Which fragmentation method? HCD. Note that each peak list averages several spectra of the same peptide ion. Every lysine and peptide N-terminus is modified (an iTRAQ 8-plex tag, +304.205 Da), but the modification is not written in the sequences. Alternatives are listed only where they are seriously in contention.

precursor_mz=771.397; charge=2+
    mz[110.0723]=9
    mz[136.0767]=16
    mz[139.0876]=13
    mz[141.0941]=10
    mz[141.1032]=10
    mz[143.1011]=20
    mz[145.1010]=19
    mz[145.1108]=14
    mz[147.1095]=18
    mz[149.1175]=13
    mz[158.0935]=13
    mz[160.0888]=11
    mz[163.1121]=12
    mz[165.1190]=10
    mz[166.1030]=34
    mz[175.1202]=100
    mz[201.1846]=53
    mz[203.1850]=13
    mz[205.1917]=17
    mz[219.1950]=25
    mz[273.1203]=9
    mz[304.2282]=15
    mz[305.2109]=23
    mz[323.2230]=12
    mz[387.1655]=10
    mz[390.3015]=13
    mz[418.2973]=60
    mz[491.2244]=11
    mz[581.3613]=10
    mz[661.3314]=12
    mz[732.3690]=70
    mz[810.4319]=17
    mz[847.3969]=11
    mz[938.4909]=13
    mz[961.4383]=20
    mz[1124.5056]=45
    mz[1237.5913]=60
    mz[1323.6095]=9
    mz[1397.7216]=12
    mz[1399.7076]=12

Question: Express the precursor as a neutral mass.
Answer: 1540.779 Da [(m/z − 1.00728) × 2].

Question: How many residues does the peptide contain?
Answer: A total of 11 residues.

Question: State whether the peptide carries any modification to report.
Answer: No, none.

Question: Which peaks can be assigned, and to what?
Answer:
m/z 175.1202: y1
m/z 491.2244: y4
m/z 661.3314: y6
m/z 732.3690: y7
m/z 847.3969: y8
m/z 961.4383: y9
m/z 1124.5056: y10
m/z 418.2973: b1
m/z 581.3613: b2
m/z 810.4319: b4
m/z 938.4909: b6
m/z 158.0935: y1-NH3
m/z 273.1203: y2-NH3
m/z 387.1655: y3-NH3
m/z 390.3015: a1
m/z 136.0767: imm(Y)
m/z 305.2109: intact tag

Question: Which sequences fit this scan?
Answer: LYNDAGISNDR
Chance of being right: 99%